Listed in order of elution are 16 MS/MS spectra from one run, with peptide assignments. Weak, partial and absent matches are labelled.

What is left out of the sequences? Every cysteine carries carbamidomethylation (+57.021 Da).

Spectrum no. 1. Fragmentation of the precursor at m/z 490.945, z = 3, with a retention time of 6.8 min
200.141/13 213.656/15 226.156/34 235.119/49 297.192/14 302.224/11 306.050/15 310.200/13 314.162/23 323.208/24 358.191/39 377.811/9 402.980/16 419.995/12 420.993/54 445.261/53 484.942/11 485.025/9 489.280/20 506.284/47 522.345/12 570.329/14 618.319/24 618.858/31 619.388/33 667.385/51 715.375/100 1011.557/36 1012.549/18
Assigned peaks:
m/z 200.141: int(AK)
m/z 226.156: int(PK)
m/z 235.119: b2
m/z 297.192: int(KPA)
m/z 314.162: b3-H2O
m/z 323.208: int(PPK)
m/z 358.191: y5++
m/z 445.261: y11+++
m/z 484.942: parent-H2O+++
m/z 489.280: y3
m/z 506.284: y8++
m/z 522.345: int(PKPAK)
m/z 570.329: y9++
m/z 618.319: y4
m/z 618.858: y10++
m/z 667.385: y11++
m/z 715.375: y5
m/z 1011.557: y8
Peptide matches:
1. HPPKPAKPEK[+72.0211]NR (prob. 85%)
Chemical formula: C65H107N21O18
Calculated mass: 1469.8103 Da
Order not shown by the fragments: P5-K7, K10-R12

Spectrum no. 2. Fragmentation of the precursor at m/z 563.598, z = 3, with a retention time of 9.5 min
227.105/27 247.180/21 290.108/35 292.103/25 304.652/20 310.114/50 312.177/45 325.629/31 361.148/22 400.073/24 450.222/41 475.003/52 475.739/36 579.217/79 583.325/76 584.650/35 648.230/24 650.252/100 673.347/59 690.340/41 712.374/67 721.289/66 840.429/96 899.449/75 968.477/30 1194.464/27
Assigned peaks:
m/z 290.108: b6++
m/z 292.103: b3-H2O
m/z 310.114: b3
m/z 312.177: y2
m/z 325.629: b7++
m/z 361.148: b8++
m/z 475.739: y7-H2O++
m/z 579.217: b6
m/z 583.325: y4
m/z 650.252: b7
m/z 690.340: y12++
m/z 712.374: y5
m/z 721.289: b8
m/z 840.429: y6
m/z 968.477: y7
Peptide matches:
1. HGDPGDAAQQEAK[+72.0211]HR (prob. 90%)
Chemical formula: C68H105N25O26
Calculated mass: 1687.7663 Da
Order not shown by the fragments: H1-D3, P4-D6, A12-K13, H14-R15

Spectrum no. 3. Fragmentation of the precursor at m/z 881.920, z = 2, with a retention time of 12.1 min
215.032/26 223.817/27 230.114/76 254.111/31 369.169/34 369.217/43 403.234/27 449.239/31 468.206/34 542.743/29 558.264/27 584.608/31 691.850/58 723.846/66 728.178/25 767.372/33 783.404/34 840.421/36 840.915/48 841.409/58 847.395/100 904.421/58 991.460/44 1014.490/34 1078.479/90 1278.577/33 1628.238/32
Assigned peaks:
m/z 230.114: b2
m/z 369.217: int(PAK[+72.0211])
m/z 449.239: y4
m/z 468.206: b5-NH3
m/z 691.850: y14-CH4SO++
m/z 723.846: y14++
m/z 767.372: y15++
m/z 783.404: y8-CH4SO
m/z 840.421: y9-CH4SO
m/z 841.409: b8-H2O
m/z 847.395: y8
m/z 904.421: y9
m/z 991.460: y10
m/z 1014.490: y11-CH4SO
m/z 1078.479: y11
m/z 1278.577: y12
Peptide matches:
1. QTSPAK[+72.0211]SSGPPGM[+15.9949]SSQK (prob. 90%)
Chemical formula: C71H119N21O29S
Calculated mass: 1761.8203 Da
Order not shown by the fragments: Q1-T2, P4-A5, P10-M13, S14-K17

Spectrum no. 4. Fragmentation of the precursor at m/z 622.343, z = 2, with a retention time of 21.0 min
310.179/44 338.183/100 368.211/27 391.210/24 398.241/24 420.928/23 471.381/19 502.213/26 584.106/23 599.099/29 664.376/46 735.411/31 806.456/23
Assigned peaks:
m/z 310.179: y2
m/z 338.183: b2
m/z 368.211: b7++
m/z 391.210: b3-H2O
m/z 664.376: b6
m/z 735.411: b7
m/z 806.456: b8
Peptide matches:
1. HK[+72.0211]AALAAAQYK (prob. 85%)
Chemical formula: C56H90N16O16
Calculated mass: 1242.6721 Da
Order not shown by the fragments: H1-K2, A3-A6, Y10-K11

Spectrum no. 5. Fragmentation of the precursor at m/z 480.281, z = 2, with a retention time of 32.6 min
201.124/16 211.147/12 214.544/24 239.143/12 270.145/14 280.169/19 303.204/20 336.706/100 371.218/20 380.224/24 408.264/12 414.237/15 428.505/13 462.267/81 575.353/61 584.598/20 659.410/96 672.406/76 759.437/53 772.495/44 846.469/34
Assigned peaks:
m/z 201.124: b2
m/z 270.145: b3-H2O
m/z 336.706: y5++
m/z 371.218: y6-H2O++
m/z 380.224: y6++
m/z 462.267: y3
m/z 575.353: y4
m/z 672.406: y5
m/z 759.437: y6
m/z 846.469: y7
Peptide matches:
1. LSSPISK[+72.0211]R (prob. 90%)
Chemical formula: C41H74N12O14
Calculated mass: 958.5447 Da
Order not shown by the fragments: S6-R8

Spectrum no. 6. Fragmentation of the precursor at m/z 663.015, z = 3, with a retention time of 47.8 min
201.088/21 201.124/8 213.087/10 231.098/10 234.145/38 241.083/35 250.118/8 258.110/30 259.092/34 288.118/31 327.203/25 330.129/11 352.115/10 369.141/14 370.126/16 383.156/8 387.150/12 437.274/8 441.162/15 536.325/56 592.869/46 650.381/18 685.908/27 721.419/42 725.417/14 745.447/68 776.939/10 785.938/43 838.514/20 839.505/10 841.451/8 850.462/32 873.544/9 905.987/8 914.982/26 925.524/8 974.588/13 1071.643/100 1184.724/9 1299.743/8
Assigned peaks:
m/z 201.088: int(AE)
m/z 201.124: int(IS)
m/z 231.098: int(EE-CO)
m/z 234.145: y2
m/z 241.083: int(EE-H2O)
m/z 258.110: int(AAD)
m/z 259.092: int(EE)
m/z 288.118: b3
m/z 327.203: int(PTK)
m/z 330.129: int(AEE)
m/z 387.150: int(EAAD)
m/z 437.274: y7++
m/z 536.325: y9++
m/z 592.869: y10++
m/z 650.381: y11++
m/z 721.419: y13++
m/z 725.417: int(PTKPTK[+72.0211])
m/z 745.447: y6
m/z 776.939: y14-H2O++
m/z 785.938: y14++
m/z 841.451: y15-H2O++
m/z 850.462: y15++
m/z 873.544: y7
m/z 914.982: y16++
m/z 974.588: y8
m/z 1071.643: y9
m/z 1184.724: y10
m/z 1299.743: y11
Peptide matches:
1. SAEEEAADLPTKPTK[+72.0211]ISK (prob. 75%)
2. SAEEEAADLPTKPTKISK[+72.0211] (prob. 10%)

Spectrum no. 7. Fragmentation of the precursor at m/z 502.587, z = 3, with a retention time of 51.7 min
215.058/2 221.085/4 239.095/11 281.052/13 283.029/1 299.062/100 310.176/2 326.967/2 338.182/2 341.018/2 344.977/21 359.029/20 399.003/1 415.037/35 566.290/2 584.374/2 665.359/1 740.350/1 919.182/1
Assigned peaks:
m/z 310.176: y2
m/z 338.182: b2
m/z 566.290: b4
m/z 665.359: b5
m/z 740.350: y6
Peptide matches:
1. HK[+72.0211]LDVTSVEDYK (prob. 35%)

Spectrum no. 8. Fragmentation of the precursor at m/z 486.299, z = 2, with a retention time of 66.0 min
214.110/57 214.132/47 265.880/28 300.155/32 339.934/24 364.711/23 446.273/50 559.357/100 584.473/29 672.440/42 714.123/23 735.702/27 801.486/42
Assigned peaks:
m/z 300.155: b3
m/z 446.273: y3
m/z 559.357: y4
m/z 672.440: y5
m/z 801.486: y6
Peptide matches:
1. GLEILAK[+72.0211]R (prob. 85%)
Chemical formula: C43H78N12O13
Calculated mass: 970.5811 Da
Order not shown by the fragments: G1-L2, A6-R8

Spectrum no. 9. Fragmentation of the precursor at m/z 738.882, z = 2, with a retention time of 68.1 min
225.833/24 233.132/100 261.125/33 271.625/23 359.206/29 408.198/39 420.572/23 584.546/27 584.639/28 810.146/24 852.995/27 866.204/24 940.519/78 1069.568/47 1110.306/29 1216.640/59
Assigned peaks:
m/z 233.132: a2
m/z 261.125: b2
m/z 359.206: y3
m/z 408.198: b3
m/z 940.519: y8
m/z 1069.568: y9
m/z 1216.640: y10
Peptide matches:
1. M[+15.9949]IFEGPNK[+72.0211]LSPR (prob. 40%)

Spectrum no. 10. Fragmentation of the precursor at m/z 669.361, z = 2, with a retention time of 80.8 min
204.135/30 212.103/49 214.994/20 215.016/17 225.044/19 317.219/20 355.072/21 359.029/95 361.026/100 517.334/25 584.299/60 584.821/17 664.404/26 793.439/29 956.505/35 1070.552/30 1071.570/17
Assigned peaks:
m/z 204.135: y2
m/z 212.103: int(PN)
m/z 317.219: y3
m/z 517.334: y4
m/z 584.299: y9++
m/z 664.404: y5
m/z 793.439: y6
m/z 956.505: y7
m/z 1070.552: y8
Peptide matches:
1. GIPNYEFK[+72.0211]LGK (prob. 90%)
Chemical formula: C63H96N14O18
Calculated mass: 1336.7027 Da
Order not shown by the fragments: G1-I2, G10-K11

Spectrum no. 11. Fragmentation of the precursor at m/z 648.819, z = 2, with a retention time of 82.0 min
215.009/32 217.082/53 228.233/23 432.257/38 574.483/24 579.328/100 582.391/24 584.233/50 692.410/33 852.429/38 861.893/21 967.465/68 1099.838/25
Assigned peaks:
m/z 217.082: b2
m/z 432.257: y3
m/z 579.328: y4
m/z 692.410: y5
m/z 967.465: y7
Peptide matches:
1. TDLDCIFGK[+72.0211]R (prob. 90%)
Chemical formula: C55H89N15O19S
Calculated mass: 1295.6180 Da
Order not shown by the fragments: T1-D2, D4-C5, G8-R10

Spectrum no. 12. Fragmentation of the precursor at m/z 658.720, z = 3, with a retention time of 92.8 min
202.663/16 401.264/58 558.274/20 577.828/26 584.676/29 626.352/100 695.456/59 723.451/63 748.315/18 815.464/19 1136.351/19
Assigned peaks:
m/z 577.828: y9++
m/z 626.352: y10++
m/z 695.456: a7
m/z 723.451: b7
m/z 815.464: y6
Peptide matches:
1. LRPGSLVPPLETEK[+72.0211]LPR (prob. 30%)

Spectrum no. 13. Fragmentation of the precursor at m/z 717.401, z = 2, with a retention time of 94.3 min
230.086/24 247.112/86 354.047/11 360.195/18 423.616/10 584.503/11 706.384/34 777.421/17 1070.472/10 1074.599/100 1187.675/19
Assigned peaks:
m/z 247.112: b2
m/z 360.195: b3
m/z 706.384: y5
m/z 777.421: y6
m/z 1074.599: y9
m/z 1187.675: y10
Peptide matches:
1. VM[+15.9949]LPSLAPSK[+72.0211]FR (prob. 35%)

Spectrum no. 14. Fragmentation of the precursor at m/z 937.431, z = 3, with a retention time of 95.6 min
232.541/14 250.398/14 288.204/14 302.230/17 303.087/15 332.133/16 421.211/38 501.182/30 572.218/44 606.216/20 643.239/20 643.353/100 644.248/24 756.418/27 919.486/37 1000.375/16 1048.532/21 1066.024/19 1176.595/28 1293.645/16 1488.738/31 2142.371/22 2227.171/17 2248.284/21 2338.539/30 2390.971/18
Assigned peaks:
m/z 288.204: y2
m/z 421.211: b3
m/z 643.353: y5
m/z 756.418: y6
m/z 919.486: y7
m/z 1048.532: y8
m/z 1176.595: y9
Peptide matches:
1. GYK[+72.0211]YNPM[+15.9949]YSEPVDQEYLPEELR isolated at M+2 (prob. 40%)

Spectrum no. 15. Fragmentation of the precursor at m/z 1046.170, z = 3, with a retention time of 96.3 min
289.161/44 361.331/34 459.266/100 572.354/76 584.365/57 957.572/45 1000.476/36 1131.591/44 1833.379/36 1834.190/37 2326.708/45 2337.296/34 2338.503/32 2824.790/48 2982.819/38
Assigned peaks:
m/z 289.161: y3
m/z 459.266: y5
m/z 572.354: y6
m/z 1000.476: b8
m/z 1131.591: y12
Peptide matches:
1. EIETYHNLLEGGQEDFESSGAGK[+72.0211]IGLGGR isolated at M+1 (prob. 40%)

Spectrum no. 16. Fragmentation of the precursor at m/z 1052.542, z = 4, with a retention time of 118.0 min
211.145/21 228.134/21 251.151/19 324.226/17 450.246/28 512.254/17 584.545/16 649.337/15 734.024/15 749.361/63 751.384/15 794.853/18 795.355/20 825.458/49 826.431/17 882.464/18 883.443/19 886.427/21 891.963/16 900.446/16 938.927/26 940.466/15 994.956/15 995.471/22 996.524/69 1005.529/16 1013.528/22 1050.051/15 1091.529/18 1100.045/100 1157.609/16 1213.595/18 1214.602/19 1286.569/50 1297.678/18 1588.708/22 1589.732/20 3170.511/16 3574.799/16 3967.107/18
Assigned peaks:
m/z 211.145: int(IP)
m/z 228.134: int(LN)
m/z 251.151: b2
m/z 324.226: int(IPI)
m/z 450.246: y3
m/z 512.254: b4
m/z 649.337: b11++
m/z 749.361: y6
m/z 794.853: y15++
m/z 795.355: y15++ isotope
m/z 825.458: b6
m/z 826.431: b15-NH3++
m/z 882.464: b16-H2O++
m/z 886.427: y7
m/z 994.956: y19++
m/z 996.524: b8
m/z 1091.529: y21-NH3++
m/z 1100.045: y21++
m/z 1213.595: y23++
m/z 1286.569: y11
m/z 1297.678: b11
m/z 1588.708: y15
Peptide matches:
1. IHNFLK[+72.0211]GNPGFSGLNLNIPILSSLGSSAPSESHPSDFQR (prob. 40%)

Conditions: Sample species: Homo sapiens. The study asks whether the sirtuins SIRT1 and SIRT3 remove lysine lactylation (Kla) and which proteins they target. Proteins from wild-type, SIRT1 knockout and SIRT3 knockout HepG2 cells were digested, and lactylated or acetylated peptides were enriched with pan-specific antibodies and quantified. Peptides were generated by digestion with trypsin. Data were collected with HCD fragmentation on Q Exactive HF.